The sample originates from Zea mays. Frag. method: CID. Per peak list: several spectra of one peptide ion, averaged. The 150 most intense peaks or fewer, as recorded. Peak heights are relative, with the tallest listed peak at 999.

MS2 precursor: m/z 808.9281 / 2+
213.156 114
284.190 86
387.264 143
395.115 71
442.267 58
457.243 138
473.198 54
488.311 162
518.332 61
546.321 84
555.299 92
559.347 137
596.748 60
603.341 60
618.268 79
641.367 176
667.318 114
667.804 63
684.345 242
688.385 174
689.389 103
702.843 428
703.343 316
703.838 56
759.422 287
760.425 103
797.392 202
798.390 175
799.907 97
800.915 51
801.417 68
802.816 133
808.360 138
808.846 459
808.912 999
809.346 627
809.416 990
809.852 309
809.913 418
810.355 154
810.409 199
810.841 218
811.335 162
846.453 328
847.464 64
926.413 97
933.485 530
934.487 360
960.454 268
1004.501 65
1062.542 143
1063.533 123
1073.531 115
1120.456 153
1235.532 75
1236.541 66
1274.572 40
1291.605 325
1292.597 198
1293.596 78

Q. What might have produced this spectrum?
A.
  IVIDNESSAEATIVR, probability 0.99

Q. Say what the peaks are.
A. 213.156 (b2); 387.264 (y3); 488.311 (y4); 555.299 (b5); 559.347 (y5); 667.318 (b6-NH3); 684.345 (b6); 688.385 (y6); 689.389 (y6 iso1); 702.843 (y13++); 703.343 (y13++ iso1); 703.838 (y13++ iso2); 759.422 (y7); 760.425 (y7 iso1); 799.907 (parent-H2O++); 808.912 (parent++); 809.416 (parent++ iso1); 809.913 (parent++ iso2); 810.409 (parent++ iso3); 846.453 (y8); 847.464 (y8 iso1); 933.485 (y9); 934.487 (y9 iso1); 1274.572 (y12-NH3); 1291.605 (y12); 1292.597 (y12 iso1); 1293.596 (y12 iso2)